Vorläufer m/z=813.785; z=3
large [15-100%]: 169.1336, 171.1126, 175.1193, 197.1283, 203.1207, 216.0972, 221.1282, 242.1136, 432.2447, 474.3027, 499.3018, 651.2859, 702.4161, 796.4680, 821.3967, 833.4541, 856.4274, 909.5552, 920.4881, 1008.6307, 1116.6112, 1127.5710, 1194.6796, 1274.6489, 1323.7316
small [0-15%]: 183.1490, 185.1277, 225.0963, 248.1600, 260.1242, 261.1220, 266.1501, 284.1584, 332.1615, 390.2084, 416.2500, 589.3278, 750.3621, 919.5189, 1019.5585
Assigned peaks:
y1+ +R	175.1193
y4+ +VSI	474.3027
y5+ +D	589.3278
y6+ +L	702.4161
y7+ +M	833.4541
y8+ +S	920.4881
y9+ +V	1019.5585
y10+ +P	1116.6112
b2+ +AL	185.1277
b5+ +ASR	499.3018
b8+ +PSL	796.4680
b9+ +L	909.5552
b10+ +V	1008.6307
b12+ +AD	1194.6796
b13+ +E	1323.7316
internal-PV-CO	169.1336
internal-VA	171.1126
internal-PV	197.1283
internal-PVS-H2O	266.1501
internal-PVS	284.1584
Call: ALASRPSLLVADEPVSMLDVSIR, probability 90%
PTMs: none | Chemical formula: C106H183N29O34S | Theoretical neutral mass: 2438.3203 Da | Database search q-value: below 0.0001 | Order not shown by the fragments: A1-L2, A3-R5, P6-L8, A11-D12, V20-I22

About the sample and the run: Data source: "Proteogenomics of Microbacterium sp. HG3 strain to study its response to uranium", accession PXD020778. The sample is from Microbacterium sp. The proteins were cleaved with trypsin. Recorded on Q Exactive HF.